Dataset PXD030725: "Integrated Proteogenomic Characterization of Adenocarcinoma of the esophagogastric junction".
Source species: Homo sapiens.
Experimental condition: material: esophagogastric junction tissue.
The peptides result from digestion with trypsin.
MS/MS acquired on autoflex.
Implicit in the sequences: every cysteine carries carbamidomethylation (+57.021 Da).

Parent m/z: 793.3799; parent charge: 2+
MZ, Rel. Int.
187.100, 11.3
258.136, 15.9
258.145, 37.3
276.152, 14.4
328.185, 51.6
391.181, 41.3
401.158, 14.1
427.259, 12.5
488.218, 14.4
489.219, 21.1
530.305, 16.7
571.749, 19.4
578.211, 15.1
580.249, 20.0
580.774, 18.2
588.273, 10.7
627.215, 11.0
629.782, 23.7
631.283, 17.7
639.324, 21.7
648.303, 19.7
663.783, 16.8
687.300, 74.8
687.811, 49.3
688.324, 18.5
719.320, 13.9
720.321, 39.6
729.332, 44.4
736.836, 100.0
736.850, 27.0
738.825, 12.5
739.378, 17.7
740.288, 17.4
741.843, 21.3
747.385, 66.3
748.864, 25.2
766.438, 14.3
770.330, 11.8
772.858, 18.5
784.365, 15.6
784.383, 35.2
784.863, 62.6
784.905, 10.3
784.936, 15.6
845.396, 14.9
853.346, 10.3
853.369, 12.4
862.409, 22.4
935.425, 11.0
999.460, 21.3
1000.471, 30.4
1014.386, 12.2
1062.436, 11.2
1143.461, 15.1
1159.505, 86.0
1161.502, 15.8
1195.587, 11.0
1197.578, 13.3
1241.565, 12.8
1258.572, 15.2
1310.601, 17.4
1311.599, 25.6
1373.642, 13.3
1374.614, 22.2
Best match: IVDVCHDVEKDEK 99%
Molecular formula: C66H108N18O25S; Calculated mass: 1584.7454 Da; Intensity explained: 54%; Backbone bonds with an ion: 10 of 12; Protein match: Probable ATP-dependent RNA helicase DDX5 (DDX5, P17844); Position in protein: 316-328; Measured neutral mass: 1584.745 Da; Termini: one end was not made by the enzyme
Ion assignments:
736.84,y12++
1159.51,y9
687.30,y11++
747.39,y6
784.86,precursor-NH3++
328.19,b3
391.18,y3
720.32,b12++
258.15,y2-H2O
784.38,precursor-H2O++
1311.60,b11 isotope
629.78,y10++
862.41,y7
999.46,y8
580.25,y9++
571.75,y9-NH3++
631.28,y5-NH3
1310.60,b11
1258.57,y10
845.40,y7-NH3
276.15,y2
1241.57,y10-NH3
427.26,b4
1195.59,b10